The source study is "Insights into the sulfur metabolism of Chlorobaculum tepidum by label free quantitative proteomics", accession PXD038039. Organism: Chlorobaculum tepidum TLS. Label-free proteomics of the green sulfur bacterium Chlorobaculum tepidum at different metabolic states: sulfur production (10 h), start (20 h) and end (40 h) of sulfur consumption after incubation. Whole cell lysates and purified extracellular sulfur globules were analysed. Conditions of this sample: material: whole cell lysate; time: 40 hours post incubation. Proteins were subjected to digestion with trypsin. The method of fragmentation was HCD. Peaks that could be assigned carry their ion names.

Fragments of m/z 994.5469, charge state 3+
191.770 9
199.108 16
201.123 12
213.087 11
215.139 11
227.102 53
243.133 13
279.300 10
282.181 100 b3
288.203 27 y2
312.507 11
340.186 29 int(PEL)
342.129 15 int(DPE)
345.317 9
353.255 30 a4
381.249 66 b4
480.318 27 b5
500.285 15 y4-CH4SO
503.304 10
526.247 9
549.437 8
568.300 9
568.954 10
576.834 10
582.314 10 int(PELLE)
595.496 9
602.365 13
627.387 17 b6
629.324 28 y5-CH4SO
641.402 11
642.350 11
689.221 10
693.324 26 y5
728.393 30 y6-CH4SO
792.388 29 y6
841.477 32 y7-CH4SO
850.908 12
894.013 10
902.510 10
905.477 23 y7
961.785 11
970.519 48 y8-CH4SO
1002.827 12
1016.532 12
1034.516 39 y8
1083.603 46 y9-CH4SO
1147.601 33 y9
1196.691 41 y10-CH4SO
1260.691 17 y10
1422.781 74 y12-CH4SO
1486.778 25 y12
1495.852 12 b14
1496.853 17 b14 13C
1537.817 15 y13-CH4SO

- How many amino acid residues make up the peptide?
  The peptide has 26 residues.

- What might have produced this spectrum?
  PALVVFLNKVDIADPELLELVEM(ox)ELR (prob. 99%)

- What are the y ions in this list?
  y2, y5, y6, y7, y8, y9, y10 and y12.

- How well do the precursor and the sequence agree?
  By calculation the m/z is 994.5471, which means an error of -0.2 ppm.

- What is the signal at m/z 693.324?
  The peak at m/z 693.324 is y5: the last 5 residues (EMELR), charge 1+.

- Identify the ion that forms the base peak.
  The peak at m/z 282.181 is the ion b3, which here means the first 3 residues (PAL), charge 1+.